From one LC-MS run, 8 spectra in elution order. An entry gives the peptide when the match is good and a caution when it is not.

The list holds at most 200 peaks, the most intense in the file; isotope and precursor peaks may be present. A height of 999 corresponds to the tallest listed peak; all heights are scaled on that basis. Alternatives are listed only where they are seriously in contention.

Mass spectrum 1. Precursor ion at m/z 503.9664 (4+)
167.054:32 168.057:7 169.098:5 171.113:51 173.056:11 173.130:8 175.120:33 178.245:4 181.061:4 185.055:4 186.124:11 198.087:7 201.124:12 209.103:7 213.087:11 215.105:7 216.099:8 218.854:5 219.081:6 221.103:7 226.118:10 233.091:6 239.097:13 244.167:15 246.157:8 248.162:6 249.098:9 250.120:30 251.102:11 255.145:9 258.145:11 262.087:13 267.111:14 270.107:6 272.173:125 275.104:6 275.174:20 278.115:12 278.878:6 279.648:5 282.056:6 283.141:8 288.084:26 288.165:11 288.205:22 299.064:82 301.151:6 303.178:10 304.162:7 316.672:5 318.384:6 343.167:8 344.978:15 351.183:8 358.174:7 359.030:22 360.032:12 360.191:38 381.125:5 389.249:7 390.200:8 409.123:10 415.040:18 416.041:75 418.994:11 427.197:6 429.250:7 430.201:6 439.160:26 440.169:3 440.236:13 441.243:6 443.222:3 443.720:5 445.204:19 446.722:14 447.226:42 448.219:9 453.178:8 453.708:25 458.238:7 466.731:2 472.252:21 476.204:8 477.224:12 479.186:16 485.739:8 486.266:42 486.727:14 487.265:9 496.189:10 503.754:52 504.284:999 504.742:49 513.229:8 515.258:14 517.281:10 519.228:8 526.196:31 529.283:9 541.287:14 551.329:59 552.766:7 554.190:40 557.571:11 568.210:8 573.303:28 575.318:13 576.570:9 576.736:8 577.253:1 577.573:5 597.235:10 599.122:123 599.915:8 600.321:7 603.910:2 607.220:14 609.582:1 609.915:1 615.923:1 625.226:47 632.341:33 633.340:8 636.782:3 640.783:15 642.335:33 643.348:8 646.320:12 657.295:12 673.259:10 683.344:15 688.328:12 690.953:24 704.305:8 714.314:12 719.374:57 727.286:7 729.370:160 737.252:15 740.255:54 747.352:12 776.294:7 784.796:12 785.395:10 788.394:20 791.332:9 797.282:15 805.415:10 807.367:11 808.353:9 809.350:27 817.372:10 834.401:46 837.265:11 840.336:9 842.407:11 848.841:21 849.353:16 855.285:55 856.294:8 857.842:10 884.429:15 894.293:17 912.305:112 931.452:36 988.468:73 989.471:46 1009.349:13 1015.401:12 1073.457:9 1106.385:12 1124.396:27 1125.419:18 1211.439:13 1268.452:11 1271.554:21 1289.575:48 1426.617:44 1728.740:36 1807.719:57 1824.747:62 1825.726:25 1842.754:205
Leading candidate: none found

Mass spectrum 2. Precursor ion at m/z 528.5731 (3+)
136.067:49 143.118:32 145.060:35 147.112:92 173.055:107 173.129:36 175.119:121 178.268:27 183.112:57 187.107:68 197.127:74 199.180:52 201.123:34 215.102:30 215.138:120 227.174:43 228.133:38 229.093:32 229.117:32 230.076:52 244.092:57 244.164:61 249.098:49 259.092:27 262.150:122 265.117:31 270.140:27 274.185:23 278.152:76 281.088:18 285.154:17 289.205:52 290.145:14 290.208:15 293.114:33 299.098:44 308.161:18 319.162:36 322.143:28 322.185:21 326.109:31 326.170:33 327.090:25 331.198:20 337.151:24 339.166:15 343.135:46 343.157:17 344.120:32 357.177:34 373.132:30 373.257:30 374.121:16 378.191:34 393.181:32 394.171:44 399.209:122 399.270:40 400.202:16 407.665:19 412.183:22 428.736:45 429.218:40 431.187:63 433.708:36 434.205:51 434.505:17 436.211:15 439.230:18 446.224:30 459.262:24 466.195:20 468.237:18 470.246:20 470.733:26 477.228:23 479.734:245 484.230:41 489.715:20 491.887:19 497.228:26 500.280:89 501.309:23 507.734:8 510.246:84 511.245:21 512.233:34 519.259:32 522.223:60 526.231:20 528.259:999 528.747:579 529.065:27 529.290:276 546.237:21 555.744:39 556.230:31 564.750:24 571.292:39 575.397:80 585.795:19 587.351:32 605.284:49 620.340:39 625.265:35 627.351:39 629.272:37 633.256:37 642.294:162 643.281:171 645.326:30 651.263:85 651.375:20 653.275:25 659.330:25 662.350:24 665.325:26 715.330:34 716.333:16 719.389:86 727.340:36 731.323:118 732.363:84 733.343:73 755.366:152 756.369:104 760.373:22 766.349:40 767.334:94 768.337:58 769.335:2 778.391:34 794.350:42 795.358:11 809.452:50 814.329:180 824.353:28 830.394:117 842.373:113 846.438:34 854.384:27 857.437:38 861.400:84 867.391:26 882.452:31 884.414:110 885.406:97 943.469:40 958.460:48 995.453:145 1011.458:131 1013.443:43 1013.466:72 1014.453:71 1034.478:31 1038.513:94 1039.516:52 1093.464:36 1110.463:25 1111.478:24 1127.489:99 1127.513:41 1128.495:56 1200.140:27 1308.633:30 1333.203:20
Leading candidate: N(+0.98)GGNLNEELNEHSR
Confidence in the match: probable, 95%
Other contenders: -
Cleavages seen: 11 of 13
Peak identities: 145.060 -> a2, 173.055 -> b2, 175.119 -> y1, 229.093 -> GGN internal, 230.076 -> b3, 262.150 -> y2, 285.154 -> GNL internal, 326.109 -> b4-H2O, 327.090 -> b4-NH3, 339.166 -> LNE-H2O internal, 344.120 -> b4, 357.177 -> LNE internal, 373.132 -> NEE internal, 378.191 -> y6^2+, 399.209 -> y3, 433.708 -> y7-H2O^2+, 434.205 -> y7-NH3^2+, 510.246 -> y4-H2O, 511.245 -> y4-H2O 13C, 555.744 -> y9-NH3^2+, 625.265 -> y5-NH3, 642.294 -> y5, 653.275 -> b12-NH3^2+, 867.391 -> y7-NH3, 884.414 -> y7, 995.453 -> y8-H2O, 1013.466 -> y8, 1127.513 -> y9

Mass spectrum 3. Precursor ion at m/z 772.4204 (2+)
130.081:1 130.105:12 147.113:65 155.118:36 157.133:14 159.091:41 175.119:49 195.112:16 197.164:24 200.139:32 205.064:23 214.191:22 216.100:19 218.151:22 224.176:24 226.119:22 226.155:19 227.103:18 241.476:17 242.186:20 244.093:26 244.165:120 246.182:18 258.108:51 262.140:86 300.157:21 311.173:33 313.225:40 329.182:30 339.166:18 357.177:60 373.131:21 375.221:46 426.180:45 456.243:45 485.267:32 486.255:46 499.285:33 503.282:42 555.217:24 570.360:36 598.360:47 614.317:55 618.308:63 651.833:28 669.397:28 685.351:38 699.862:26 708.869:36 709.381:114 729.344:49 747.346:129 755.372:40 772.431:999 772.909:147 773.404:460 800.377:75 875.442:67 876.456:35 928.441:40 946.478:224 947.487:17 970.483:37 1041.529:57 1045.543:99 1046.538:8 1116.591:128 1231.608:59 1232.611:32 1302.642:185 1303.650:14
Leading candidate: unidentified

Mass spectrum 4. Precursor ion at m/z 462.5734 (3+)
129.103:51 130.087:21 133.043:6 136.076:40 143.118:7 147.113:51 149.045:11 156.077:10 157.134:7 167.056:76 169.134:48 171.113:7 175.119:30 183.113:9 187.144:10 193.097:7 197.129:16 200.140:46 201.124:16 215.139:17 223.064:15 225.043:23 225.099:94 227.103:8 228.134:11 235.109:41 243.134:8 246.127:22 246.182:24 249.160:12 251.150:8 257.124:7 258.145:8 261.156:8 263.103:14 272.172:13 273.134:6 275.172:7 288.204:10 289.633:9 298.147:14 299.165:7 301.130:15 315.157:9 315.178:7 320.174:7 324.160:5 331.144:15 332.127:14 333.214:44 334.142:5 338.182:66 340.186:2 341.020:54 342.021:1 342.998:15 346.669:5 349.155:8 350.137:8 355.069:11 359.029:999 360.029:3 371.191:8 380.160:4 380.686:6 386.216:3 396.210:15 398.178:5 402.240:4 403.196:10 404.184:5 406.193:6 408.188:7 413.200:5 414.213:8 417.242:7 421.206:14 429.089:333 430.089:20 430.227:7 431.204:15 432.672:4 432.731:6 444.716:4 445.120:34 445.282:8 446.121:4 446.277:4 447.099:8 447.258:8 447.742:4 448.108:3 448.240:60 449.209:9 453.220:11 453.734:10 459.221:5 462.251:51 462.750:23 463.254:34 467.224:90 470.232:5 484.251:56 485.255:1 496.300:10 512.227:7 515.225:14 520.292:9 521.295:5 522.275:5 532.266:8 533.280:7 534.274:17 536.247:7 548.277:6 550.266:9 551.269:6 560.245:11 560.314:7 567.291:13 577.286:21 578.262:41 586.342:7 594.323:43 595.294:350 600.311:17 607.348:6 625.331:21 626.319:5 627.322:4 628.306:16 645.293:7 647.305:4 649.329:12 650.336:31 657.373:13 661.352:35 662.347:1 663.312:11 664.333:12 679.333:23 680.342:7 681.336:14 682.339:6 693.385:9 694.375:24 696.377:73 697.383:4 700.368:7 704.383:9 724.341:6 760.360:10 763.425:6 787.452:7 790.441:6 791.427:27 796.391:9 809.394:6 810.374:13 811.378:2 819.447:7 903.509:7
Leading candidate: SHLEQPVFN(+0.98)SVK
Confidence in the match: secure, 98%
Other contenders: -
Cleavages seen: 10 of 11
Peak identities: 129.103 -> y1-H2O, 130.087 -> y1-NH3, 147.113 -> y1, 225.099 -> b2, 246.182 -> y2, 289.633 -> b5-NH3^2+, 298.147 -> b5^2+, 320.174 -> b3-H2O, 332.127 -> FN(+0.98)S-H2O internal, 333.214 -> y3, 338.182 -> b3, 346.669 -> b6^2+, 350.137 -> FN(+0.98)S internal, 371.191 -> LEQ internal, 396.210 -> b7^2+, 430.227 -> y4-H2O, 448.240 -> y4, 449.209 -> b4-H2O, 459.221 -> PVFN(+0.98) internal, 467.224 -> b4, 567.291 -> a5, 578.262 -> b5-NH3, 595.294 -> b5, 694.375 -> y6, 791.427 -> y7

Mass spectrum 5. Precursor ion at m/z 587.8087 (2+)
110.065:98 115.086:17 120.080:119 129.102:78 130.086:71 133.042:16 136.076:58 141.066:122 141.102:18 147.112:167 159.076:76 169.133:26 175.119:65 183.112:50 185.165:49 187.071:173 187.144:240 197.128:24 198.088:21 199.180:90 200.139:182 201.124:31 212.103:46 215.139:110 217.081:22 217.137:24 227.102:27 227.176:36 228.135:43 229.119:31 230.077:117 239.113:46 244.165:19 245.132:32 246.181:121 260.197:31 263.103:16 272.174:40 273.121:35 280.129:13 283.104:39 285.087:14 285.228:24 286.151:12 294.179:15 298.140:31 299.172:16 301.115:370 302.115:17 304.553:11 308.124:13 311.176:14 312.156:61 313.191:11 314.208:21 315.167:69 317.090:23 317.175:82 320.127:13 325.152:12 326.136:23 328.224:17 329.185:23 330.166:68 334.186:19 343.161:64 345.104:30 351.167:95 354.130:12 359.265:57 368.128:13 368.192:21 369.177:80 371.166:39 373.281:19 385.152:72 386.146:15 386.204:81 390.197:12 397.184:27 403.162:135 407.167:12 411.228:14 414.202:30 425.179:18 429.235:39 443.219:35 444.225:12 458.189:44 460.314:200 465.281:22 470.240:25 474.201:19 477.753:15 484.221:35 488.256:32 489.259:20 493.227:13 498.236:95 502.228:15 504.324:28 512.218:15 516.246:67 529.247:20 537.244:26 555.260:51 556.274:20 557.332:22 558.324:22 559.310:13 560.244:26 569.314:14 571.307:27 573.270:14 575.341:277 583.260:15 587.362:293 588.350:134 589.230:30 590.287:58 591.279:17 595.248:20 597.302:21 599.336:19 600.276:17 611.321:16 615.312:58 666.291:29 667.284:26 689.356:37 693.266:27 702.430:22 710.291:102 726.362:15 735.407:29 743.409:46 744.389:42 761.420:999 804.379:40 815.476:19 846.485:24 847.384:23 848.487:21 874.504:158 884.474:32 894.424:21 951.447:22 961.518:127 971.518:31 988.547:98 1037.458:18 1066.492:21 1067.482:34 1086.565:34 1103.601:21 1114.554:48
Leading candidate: ADNIWDTLVK
Confidence in the match: favoured, 75%
Other contenders: -
Peak identities: 129.102 -> y1-H2O, 130.086 -> y1-NH3, 147.112 -> y1, 159.076 -> a2, 187.071 -> b2, 187.144 -> TL-CO internal, 197.128 -> TL-H2O internal, 200.139 -> NI-CO internal, 215.139 -> TL internal, 217.081 -> DT internal, 228.135 -> NI internal, 230.077 -> DN internal, 246.181 -> y2, 273.121 -> a3, 283.104 -> b3-H2O, 301.115 -> b3, 302.115 -> WD internal, 312.156 -> DTL-H2O internal, 314.208 -> TLV internal, 330.166 -> DTL internal, 343.161 -> DNI internal, 359.265 -> y3, 385.152 -> WDT-H2O internal, 386.204 -> a4, 403.162 -> WDT internal, 414.202 -> b4, 429.235 -> DTLV internal, 460.314 -> y4, 516.246 -> IWDT internal, 557.332 -> y5-H2O, 575.341 -> y5, 600.276 -> b5, 743.409 -> y6-H2O, 744.389 -> y6-NH3, 761.420 -> y6, 874.504 -> y7, 971.518 -> y8-NH3, 988.547 -> y8

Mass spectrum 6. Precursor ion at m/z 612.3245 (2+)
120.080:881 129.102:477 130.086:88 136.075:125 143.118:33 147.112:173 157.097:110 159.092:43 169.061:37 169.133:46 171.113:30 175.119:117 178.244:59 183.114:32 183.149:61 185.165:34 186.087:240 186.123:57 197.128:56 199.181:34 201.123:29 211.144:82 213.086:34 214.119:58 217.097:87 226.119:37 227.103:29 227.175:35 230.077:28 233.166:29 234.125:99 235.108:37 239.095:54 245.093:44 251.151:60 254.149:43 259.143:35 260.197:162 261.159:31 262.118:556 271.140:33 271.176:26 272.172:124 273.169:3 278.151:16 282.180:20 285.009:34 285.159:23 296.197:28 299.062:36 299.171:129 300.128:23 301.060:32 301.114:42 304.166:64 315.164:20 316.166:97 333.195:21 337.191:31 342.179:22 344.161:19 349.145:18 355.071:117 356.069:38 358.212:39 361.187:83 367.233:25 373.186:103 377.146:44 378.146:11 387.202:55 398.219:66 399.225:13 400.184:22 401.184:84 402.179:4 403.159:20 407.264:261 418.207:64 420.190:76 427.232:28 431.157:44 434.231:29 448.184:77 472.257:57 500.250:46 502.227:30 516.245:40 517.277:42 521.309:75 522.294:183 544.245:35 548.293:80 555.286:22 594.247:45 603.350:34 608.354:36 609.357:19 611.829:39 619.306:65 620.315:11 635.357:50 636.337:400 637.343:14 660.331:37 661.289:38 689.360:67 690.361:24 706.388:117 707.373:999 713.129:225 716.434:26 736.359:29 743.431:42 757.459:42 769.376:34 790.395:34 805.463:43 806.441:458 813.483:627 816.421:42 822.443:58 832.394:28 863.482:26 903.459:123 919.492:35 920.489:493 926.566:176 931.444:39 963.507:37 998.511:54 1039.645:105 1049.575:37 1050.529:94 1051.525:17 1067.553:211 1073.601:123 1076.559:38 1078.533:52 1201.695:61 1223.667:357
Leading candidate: GVFNVANN(+0.98)FLK
Confidence in the match: favoured, 65%
Other contenders: GVFNVAN(+0.98)NFLK - outside chance, 35%
Peak identities, assuming the first: 120.080 -> imm(F), 129.102 -> a2, 130.086 -> y1-NH3, 143.118 -> VA-CO internal, 147.112 -> y1, 157.097 -> b2, 171.113 -> VA internal, 186.087 -> AN internal, 186.123 -> NV-CO internal, 214.119 -> NV internal, 230.077 -> NN(+0.98) internal, 233.166 -> FL-CO internal, 234.125 -> FN-CO internal, 260.197 -> y2, 261.159 -> FL internal, 262.118 -> FN internal, 301.114 -> ANN(+0.98) internal, 304.166 -> b3, 361.187 -> VFN internal, 377.146 -> NN(+0.98)F internal, 378.146 -> NN(+0.98)F internal 13C, 400.184 -> VANN(+0.98) internal, 401.184 -> b4-NH3, 407.264 -> y3, 418.207 -> b4, 448.184 -> ANN(+0.98)F internal, 500.250 -> b5-NH3, 517.277 -> b5, 522.294 -> y4, 619.306 -> y5-NH3, 636.337 -> y5, 637.343 -> y5 13C, 707.373 -> y6, 806.441 -> y7, 903.459 -> y8-NH3, 920.489 -> y8, 1050.529 -> y9-NH3, 1051.525 -> y9-NH3 13C, 1067.553 -> y9

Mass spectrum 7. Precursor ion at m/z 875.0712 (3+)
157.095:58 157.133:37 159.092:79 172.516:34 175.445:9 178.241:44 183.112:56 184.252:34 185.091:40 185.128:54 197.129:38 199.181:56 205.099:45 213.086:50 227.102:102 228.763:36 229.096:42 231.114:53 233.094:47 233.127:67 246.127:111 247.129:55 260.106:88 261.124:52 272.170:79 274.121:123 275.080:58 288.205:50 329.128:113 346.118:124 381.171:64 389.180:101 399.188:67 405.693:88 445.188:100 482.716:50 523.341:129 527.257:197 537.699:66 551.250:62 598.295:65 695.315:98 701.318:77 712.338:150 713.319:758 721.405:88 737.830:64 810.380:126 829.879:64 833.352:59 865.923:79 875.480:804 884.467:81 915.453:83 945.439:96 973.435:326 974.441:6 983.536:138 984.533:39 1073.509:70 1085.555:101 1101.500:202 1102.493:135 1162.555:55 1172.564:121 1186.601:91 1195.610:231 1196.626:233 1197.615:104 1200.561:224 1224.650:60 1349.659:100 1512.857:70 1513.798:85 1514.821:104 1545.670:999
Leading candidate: RPSAN(+0.98)ADPYQVC(+57.02)NAIVC(+57.02)SVC(+57.02)LLD
Confidence in the match: probable, 85%
Other contenders: -
Cleavages seen: 10 of 22
Peak identities: 157.133 -> AI-CO internal, 185.091 -> PS internal, 185.128 -> AI internal, 213.086 -> DP internal, 233.127 -> PY-CO internal, 246.127 -> C(+57.02)L-CO internal, 260.106 -> VC(+57.02) internal, 261.124 -> PY internal, 274.121 -> C(+57.02)L internal, 275.080 -> C(+57.02)N internal, 346.118 -> C(+57.02)NA internal, 389.180 -> PYQ internal, 405.693 -> b8^2+, 445.188 -> VC(+57.02)NA internal, 527.257 -> b5, 551.250 -> b10^2+, 598.295 -> b6, 695.315 -> b7-H2O, 713.319 -> b7, 737.830 -> b13^2+, 810.380 -> b8, 829.879 -> b15^2+, 945.439 -> a9, 973.435 -> b9, 974.441 -> b9 13C, 1101.500 -> b10, 1172.564 -> a11, 1200.561 -> b11, 1545.670 -> b14

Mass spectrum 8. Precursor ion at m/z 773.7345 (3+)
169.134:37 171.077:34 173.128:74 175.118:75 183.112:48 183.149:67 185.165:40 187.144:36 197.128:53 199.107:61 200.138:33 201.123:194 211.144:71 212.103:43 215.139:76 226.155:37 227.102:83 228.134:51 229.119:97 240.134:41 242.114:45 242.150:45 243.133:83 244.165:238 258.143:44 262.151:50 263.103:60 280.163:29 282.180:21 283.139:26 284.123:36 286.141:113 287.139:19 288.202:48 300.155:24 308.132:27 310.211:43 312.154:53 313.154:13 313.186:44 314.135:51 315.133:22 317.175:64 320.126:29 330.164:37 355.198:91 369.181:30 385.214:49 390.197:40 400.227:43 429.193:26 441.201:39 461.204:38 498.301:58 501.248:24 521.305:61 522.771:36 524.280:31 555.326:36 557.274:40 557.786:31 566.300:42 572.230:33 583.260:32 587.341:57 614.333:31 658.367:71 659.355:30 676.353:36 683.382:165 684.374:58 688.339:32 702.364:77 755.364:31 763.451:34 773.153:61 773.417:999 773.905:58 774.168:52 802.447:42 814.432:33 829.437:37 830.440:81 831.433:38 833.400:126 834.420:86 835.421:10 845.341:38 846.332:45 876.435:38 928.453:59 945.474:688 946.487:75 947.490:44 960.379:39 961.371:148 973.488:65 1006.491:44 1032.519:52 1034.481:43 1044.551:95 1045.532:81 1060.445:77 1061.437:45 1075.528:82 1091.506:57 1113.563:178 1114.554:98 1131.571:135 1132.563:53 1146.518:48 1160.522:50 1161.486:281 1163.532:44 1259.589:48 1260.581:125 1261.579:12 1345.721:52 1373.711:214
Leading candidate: SILDLKC(+57.02)DVSEQQLERDLR as its M+2 isotope
Confidence in the match: favoured, 70%
Other contenders: -
Peak identities: 173.128 -> a2, 175.118 -> y1, 183.112 -> b2-H2O, 201.123 -> b2, 288.202 -> y2, 385.214 -> y3-H2O, 522.771 -> b9^2+, 802.447 -> a7, 830.440 -> b7, 928.453 -> b8-NH3, 945.474 -> b8, 1006.491 -> b17-H2O^2+, 1044.551 -> b9, 1113.563 -> b10-H2O, 1131.571 -> b10

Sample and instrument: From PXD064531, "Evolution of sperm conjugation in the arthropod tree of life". Sample conditions: organism: Cuerna striata; material: spermatostyles (pooled from several males); extract: SDS-PAGE gel slice, in-gel tryptic digest; fraction: gel slice 2. Protein digestion was performed with trypsin. Instrument for these spectra: Orbitrap Fusion Lumos.